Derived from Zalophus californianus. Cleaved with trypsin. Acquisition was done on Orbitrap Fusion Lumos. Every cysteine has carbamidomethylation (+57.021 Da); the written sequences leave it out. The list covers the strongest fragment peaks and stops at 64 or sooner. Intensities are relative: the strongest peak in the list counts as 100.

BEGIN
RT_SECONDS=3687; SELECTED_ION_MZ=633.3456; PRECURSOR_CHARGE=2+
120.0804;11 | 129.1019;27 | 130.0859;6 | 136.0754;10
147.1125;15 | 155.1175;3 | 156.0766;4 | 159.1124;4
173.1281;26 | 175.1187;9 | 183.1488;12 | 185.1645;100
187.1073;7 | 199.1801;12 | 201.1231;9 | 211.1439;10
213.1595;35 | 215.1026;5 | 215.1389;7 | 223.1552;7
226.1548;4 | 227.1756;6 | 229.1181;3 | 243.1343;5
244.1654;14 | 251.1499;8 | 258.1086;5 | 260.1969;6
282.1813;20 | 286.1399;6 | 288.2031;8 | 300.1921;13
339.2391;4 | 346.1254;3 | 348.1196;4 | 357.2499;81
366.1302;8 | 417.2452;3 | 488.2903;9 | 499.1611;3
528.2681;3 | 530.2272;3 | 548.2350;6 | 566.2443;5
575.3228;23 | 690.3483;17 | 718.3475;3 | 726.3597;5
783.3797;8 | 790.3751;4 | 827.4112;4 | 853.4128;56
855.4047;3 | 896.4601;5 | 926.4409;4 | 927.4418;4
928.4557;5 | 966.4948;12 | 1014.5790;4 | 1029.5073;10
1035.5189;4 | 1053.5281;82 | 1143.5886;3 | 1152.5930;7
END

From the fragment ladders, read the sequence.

In neutral form, the 2+ precursor at m/z 633.3456 has a mass of 1264.677 Da.

y-ion ladder, read starting at the C-terminus, from H2O plus a proton (19.018):
y1 147.1125: +128.0947 = K
y2 260.1969: +113.0844 = L/I
y3 357.2499: +97.0530 = P
y4 488.2903: +131.0404 = M
y5 575.3228: +87.0325 = S
y6 690.3483: +115.0255 = D
y7 853.4128: +163.0645 = Y
y8 966.4948: +113.0820 = L/I
y9 1053.5281: +87.0333 = S
y10 1152.5930: +99.0649 = V
Last y ion to whole peptide (MH+): 113.09 = L/I

b ladder, starting at 1.007 for a proton, read from the N-terminus:
b2 213.1595: +212.1522 = possibly L/I + V (order not shown)
b3 300.1921: +87.0326 = S

It matches LVSIYDSMPLK, which is 1264.674 Da by calculation. Note that the steps do not separate L from I.

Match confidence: 0.99
Labelled peaks: 129.1019 -> y1-H2O+; 130.0859 -> y1-NH3+; 136.0754 -> Imm-Y; 147.1125 -> y1+; 159.1124 -> int VS-CO; 173.1281 -> int SI-CO; 183.1488 -> int PL-CO; 185.1645 -> a2+; 187.1073 -> int VS; 201.1231 -> int SI; 211.1439 -> int PL; 213.1595 -> b2+; 260.1969 -> y2+; 282.1813 -> b3-H2O+; 300.1921 -> b3+; 339.2391 -> y3-H2O+; 348.1196 -> int YDS-H2O; 357.2499 -> y3+; 366.1302 -> int YDS; 488.2903 -> y4+; 575.3228 -> y5+; 690.3483 -> y6+; 853.4128 -> y7+; 966.4948 -> y8+; 1035.5189 -> y9-H2O+; 1053.5281 -> y9+; 1152.5930 -> y10+
Further peaks fit a co-eluting peptide: IIEIVDAITTTAQSHQR [z=3] - 175.1187 -> y1+; 227.1756 -> b2+; 726.3597 -> y6+; 827.4112 -> y7+; 928.4557 -> y8+; 1029.5073 -> y9+